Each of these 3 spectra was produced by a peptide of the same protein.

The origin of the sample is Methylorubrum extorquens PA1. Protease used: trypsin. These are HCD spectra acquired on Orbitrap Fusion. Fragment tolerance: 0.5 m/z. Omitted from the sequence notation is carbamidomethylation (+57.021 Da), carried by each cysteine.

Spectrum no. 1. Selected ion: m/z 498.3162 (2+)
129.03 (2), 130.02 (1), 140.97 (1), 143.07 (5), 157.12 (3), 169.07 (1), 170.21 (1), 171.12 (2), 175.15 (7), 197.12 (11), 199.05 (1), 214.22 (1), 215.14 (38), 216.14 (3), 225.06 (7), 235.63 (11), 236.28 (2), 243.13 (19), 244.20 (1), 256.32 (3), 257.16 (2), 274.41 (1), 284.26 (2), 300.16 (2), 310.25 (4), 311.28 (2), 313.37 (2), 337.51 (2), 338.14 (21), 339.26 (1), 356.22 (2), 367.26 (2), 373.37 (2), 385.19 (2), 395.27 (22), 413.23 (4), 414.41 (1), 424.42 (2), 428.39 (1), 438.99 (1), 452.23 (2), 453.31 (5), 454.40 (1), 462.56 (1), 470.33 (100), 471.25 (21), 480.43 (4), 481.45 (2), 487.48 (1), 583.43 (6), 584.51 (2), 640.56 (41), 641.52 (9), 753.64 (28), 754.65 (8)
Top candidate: ELLGIPVVR
Reliability: 99%
Peak assignments:
175.15,y1 +R
470.33,y4 +PVV
235.63,y4++
583.43,y5 +I
640.56,y6 +G
753.64,y7 +L
243.13,b2 +EL
413.23,b4 +LG
157.12,y1-H2O
256.32,y2-H2O
453.31,y4-NH3
225.06,b2-H2O
338.14,b3-H2O
395.27,b4-H2O
215.14,a2
414.41,b4 isotope
454.40,y4-NH3 isotope
471.25,y4 isotope
584.51,y5 isotope
641.52,y6 isotope
754.65,y7 isotope

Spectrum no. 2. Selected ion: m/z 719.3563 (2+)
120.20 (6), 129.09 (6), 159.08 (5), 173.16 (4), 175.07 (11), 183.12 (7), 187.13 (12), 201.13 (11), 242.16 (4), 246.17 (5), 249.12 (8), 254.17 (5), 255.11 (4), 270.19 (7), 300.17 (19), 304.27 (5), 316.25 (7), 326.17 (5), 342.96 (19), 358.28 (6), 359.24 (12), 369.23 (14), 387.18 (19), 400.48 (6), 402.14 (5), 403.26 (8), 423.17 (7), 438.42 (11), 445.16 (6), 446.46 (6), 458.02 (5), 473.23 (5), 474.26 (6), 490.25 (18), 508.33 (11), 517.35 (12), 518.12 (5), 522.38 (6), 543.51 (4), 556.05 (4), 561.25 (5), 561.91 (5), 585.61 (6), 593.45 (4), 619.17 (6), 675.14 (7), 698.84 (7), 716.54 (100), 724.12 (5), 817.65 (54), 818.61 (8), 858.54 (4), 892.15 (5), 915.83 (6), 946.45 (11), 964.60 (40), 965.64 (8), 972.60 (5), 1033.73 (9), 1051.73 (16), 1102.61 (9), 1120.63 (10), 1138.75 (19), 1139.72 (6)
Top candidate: ADISSFTPEMLAR
Reliability: 99%
Peak assignments:
175.07,y1 +R
246.17,y2 +A
490.25,y4 +ML
716.54,y6 +PE
817.65,y7 +T
964.60,y8 +F
1051.73,y9 +S
1138.75,y10 +S
187.13,b2 +AD
300.17,b3 +I
387.18,b4 +S
474.26,b5 +S
473.23,y4-NH3
946.45,y8-H2O
517.35,y9-H2O++
1120.63,y10-H2O
369.23,b4-H2O
159.08,a2
593.45,a6
359.24,y3 or a4
120.20,imm. F
818.61,y7 isotope
965.64,y8 isotope
1139.72,y10 isotope

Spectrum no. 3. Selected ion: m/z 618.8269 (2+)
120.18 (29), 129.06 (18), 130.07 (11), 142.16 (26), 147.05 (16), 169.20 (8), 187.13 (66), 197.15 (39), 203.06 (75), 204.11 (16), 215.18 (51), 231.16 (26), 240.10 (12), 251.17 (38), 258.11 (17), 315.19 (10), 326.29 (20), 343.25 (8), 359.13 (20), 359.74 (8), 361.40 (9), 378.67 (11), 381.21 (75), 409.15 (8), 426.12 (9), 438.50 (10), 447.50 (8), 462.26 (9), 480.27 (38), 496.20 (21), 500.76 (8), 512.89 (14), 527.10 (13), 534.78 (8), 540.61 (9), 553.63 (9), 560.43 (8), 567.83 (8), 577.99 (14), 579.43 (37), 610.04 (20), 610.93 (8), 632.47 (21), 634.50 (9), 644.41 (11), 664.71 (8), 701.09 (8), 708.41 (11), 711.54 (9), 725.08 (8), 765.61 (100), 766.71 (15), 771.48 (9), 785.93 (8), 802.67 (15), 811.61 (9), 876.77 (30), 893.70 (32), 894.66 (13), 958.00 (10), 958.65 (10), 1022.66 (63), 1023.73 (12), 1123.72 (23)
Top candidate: ITEQGEVVSFK
Reliability: 99%
Peak assignments:
147.05,y1 +K
381.21,y3 +SF
480.27,y4 +V
579.43,y5 +V
708.41,y6 +E
765.61,y7 +G
893.70,y8 +Q
447.50,y8++
1022.66,y9 +E
1123.72,y10 +T
215.18,b2 +IT
462.26,y4-H2O
197.15,b2-H2O
326.29,b3-H2O
187.13,a2
610.04,precursor-H2O++
120.18,imm. F
766.71,y7 isotope
894.66,y8 isotope
1023.73,y9 isotope

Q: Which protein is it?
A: Phosphoenolpyruvate carboxylase (ppc, A0A1S1P929).

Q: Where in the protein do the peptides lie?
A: ADISSFTPEMLAR (57-69), ELLGIPVVR (552-560), ITEQGEVVSFK (645-655).

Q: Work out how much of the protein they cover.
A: Coverage by residue: 33 of 922 (4%).